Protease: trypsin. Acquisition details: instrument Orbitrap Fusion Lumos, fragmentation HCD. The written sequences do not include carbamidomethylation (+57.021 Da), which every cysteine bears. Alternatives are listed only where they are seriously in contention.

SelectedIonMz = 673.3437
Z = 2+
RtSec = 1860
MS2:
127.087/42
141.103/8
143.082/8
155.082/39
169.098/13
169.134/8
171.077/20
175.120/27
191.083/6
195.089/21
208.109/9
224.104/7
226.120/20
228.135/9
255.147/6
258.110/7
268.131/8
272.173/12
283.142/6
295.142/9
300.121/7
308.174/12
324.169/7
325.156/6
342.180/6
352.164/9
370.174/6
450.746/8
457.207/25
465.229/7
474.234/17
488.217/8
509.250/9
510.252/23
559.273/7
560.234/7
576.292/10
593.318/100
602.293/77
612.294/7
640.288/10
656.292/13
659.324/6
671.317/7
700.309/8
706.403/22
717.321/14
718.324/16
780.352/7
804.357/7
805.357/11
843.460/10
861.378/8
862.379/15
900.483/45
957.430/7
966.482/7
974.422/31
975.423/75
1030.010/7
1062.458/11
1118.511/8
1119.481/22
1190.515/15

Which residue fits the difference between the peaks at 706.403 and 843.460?
The residue matching the gap of 137.057 is histidine (H), residue mass 137.059.

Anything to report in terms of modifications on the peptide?
Yes, it bears dioxidation on W3.

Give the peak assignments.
{"y1+": 175.120, "b2+": 228.135, "y2-NH3+": 255.147, "y2+": 272.173, "internal GHI": 308.174, "y8++": 450.746, "y5-NH3+": 576.292, "y5+": 593.318, "a5+": 612.294, "b5+": 640.288, "y6+": 706.403, "y7+": 843.460, "y8+": 900.483}

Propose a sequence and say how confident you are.
LNW[Dioxidation]GHIPSHPR - probable

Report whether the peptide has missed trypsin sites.
Zero missed sites.

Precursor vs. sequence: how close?
The error is +3.1 ppm, given a calculated m/z of 673.3416.